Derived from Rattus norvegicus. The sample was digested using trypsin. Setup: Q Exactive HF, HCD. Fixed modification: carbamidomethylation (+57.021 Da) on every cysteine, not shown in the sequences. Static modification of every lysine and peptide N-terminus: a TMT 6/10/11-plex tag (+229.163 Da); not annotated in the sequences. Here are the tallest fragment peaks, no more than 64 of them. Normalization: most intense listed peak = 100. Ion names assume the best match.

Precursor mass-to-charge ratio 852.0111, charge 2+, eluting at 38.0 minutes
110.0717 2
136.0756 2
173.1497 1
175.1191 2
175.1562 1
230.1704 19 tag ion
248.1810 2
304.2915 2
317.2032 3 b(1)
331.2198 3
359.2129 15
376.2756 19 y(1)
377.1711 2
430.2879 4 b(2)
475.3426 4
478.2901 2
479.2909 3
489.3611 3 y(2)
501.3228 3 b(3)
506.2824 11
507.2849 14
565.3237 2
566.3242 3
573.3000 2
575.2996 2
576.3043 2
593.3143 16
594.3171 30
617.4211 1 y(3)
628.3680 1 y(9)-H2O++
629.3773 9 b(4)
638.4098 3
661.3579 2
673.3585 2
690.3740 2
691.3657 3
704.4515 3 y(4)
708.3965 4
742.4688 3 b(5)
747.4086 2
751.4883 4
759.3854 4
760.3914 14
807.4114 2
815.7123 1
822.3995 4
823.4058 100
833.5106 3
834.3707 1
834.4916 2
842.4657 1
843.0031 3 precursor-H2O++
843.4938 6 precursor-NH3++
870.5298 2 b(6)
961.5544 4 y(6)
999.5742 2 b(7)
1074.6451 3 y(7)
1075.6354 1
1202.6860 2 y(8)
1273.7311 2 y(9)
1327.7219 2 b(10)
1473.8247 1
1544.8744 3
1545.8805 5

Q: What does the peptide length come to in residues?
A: Its length is 11 residues.

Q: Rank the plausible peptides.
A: SLAQLQESQLK 99%

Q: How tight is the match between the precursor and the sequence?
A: Using the theoretical m/z of 852.0088, one obtains an error of +2.7 ppm.

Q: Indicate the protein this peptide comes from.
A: Golgin subfamily A member 4 (Golga4, Q5U4E6), residues 925 to 935.

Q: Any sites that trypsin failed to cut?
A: None were missed.

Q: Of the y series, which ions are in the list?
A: y1, y2, y3, y4, y6, y7, y8 and y9.